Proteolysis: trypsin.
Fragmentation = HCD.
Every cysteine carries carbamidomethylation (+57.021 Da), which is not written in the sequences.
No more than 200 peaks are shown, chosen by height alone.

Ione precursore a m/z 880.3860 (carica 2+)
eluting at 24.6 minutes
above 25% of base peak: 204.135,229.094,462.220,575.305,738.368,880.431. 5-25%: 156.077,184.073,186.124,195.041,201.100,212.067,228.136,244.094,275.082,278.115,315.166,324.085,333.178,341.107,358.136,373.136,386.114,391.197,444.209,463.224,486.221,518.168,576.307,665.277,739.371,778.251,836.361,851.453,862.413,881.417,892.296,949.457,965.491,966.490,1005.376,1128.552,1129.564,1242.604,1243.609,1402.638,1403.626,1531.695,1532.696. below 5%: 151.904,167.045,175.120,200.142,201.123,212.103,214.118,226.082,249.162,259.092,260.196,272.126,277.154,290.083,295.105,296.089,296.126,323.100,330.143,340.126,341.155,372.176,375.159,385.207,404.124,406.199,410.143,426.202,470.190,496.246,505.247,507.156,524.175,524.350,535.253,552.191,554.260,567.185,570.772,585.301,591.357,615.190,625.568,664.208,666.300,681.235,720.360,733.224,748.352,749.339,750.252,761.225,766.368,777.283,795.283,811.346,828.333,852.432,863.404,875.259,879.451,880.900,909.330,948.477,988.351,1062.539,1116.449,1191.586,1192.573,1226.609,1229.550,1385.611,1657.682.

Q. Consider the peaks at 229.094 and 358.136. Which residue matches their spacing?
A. A residue mass of 129.043, that of glutamate (E), matches the observed gap of 129.042.

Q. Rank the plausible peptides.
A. NNECNYNIYIEEGK, near certain, 99%

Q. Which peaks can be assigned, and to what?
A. 186.124 y2-18 | 200.142 NI-28 internal | 201.100 a2 | 204.135 y2 | 212.067 b2-17 | 226.082 NE-18 internal | 228.136 NI internal | 229.094 b2 | 244.094 NE internal | 249.162 IY-28 internal | 259.092 EE internal | 275.082 CN internal | 277.154 IY internal | 278.115 NY internal | 290.083 EC internal | 315.166 y3-18 | 330.143 a3 | 333.178 y3 | 340.126 b3-18 | 341.107 b3-17 | 358.136 b3 | 372.176 IEE internal | 386.114 NEC-18 internal | 391.197 YNI internal | 404.124 NEC internal | 406.199 YIE internal | 444.209 y4-18 | 462.220 y4 | 463.224 y4 isotope | 518.168 b4 | 552.191 CNYN internal | 554.260 YNIY internal | 567.185 ECNY internal | 575.305 y5 | 576.307 y5 isotope | 615.190 b5-17 | 720.360 y6-18 | 738.368 y6 | 739.371 y6 isotope | 778.251 b6-17 | 851.453 y7 | 892.296 b7-17 | 948.477 y8-17 | 965.491 y8 | 966.490 y8 isotope | 1005.376 b8-17 | 1128.552 y9 | 1129.564 y9 isotope | 1242.604 y10 | 1243.609 y10 isotope | 1385.611 y11-17 | 1402.638 y11

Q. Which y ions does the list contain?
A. y2, y3, y4, y5, y6, y7, y8, y9, y10 and y11.

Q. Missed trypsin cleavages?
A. No site was missed.

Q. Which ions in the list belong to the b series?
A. b2, b3 and b4.